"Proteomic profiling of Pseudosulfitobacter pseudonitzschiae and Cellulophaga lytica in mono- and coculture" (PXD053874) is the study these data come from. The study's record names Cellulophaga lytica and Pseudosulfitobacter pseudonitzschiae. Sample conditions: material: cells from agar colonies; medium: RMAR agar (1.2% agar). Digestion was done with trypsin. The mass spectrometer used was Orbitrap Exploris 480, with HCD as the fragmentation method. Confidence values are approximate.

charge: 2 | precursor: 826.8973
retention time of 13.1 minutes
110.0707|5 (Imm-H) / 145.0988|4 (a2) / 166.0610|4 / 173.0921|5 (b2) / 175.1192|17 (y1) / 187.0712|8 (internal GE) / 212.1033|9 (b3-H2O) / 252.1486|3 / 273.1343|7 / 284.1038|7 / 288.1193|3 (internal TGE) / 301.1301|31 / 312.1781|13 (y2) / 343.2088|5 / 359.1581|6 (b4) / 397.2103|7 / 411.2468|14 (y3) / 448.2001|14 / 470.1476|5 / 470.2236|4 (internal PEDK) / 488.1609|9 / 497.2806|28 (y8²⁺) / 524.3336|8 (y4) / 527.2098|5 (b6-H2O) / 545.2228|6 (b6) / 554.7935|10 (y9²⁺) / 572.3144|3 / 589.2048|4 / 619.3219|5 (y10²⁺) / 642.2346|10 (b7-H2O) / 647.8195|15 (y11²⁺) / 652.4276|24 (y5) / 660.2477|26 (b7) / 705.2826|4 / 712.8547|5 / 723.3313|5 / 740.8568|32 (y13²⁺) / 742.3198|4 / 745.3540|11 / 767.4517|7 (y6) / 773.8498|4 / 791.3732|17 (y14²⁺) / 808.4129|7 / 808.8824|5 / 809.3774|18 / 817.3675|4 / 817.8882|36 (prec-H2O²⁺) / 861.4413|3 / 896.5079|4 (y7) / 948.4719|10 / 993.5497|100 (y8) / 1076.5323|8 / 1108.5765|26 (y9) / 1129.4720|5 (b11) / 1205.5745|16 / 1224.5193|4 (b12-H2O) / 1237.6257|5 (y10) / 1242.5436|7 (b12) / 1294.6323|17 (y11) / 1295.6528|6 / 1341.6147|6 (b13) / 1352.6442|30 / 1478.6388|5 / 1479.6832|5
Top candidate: ATGEGEDPEDKIVHR
Estimated confidence: near certain
PTMs: none
Calculated mass: 1651.7802 Da
Matched intensity: 66%
Source protein: PhnA protein (Celly_2646, F0R9W8)
Residues whose order the peaks leave open: G3-E4